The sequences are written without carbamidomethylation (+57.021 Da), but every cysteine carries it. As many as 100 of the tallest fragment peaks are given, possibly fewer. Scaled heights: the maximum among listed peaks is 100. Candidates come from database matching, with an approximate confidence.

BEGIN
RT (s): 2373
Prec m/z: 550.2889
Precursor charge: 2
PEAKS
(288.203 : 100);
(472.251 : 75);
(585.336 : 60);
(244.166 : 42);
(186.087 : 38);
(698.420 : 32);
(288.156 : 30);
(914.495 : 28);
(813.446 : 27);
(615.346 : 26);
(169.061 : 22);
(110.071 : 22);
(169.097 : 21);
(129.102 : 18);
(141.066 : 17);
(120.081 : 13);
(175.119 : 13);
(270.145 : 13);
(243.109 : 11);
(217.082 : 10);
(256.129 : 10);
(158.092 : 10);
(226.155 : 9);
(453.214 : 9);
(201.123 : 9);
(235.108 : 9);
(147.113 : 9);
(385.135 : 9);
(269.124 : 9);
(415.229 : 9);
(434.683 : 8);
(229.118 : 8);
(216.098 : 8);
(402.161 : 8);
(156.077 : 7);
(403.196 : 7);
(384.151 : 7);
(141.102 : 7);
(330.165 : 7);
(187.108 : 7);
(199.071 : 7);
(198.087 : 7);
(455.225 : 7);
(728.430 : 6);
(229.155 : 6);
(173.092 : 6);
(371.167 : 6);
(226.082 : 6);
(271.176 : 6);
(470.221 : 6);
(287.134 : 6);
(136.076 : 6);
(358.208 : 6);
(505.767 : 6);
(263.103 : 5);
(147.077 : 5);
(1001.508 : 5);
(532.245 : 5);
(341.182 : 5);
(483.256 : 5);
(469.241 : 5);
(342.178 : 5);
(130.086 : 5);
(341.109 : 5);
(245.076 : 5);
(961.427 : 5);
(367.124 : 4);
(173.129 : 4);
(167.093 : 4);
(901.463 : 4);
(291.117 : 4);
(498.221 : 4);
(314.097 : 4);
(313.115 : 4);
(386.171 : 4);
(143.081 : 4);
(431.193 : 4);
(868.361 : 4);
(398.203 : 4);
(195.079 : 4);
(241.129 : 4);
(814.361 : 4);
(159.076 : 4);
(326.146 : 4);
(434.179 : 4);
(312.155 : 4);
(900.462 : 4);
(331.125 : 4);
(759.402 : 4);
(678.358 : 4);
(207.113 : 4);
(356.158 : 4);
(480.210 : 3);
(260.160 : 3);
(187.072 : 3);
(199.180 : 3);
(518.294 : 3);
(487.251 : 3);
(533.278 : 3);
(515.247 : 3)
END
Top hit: ANTDLIGGNPK
Conf.: 99%
Lower-ranked matches: none
Elemental formula: C46H78N14O17; Calculated monoisotopic mass: 1098.5669 Da; Mass error: -3.4 ppm; Matched intensity: 51%; Backbone bonds with an ion: 9 of 10; From protein: Monocarboxylate transporter 1 (SLC16A1, Q3MHW6); Protein positions: 229-239; Measured neutral mass: 1098.563 Da
Explained peaks: 129.10 = y1-H2O+ | 130.09 = y1-NH3+ | 147.11 = y1+ | 158.09 = a2+ | 169.06 = b2-NH3+ | 186.09 = b2+ | 198.09 = internal NT-H2O | 199.07 = internal TD-H2O | 201.12 = internal DL-CO | 216.10 = internal NT | 217.08 = internal TD | 226.16 = y2-H2O+ | 229.12 = internal DL | 244.17 = y2+ | 269.12 = b3-H2O+ | 287.13 = b3+ | 312.16 = internal TDL-H2O | 313.12 = internal NTD-H2O | 326.15 = internal GGNP | 330.17 = internal TDL | 331.13 = internal NTD | 341.18 = y3-NH3+ | 342.18 = internal IGGN | 358.21 = y3+ | 384.15 = b4-H2O+ | 385.14 = b4-NH3+ | 398.20 = y4-NH3+ | 402.16 = b4+ | 415.23 = y4+ | 455.23 = y5-NH3+ | 472.25 = y5+ | 487.25 = a5+ | 498.22 = b5-NH3+ | 505.77 = y10-H2O++ | 515.25 = b5+ | 585.34 = y6+ | 698.42 = y7+ | 813.45 = y8+ | 914.50 = y9+

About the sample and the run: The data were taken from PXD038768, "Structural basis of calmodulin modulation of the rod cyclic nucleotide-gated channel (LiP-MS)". Sample: Bos taurus. Experimental condition: material: rod outer segment membranes. Digestion: trypsin. Fragmentation was carried out by HCD, with Orbitrap Exploris 480 as the instrument.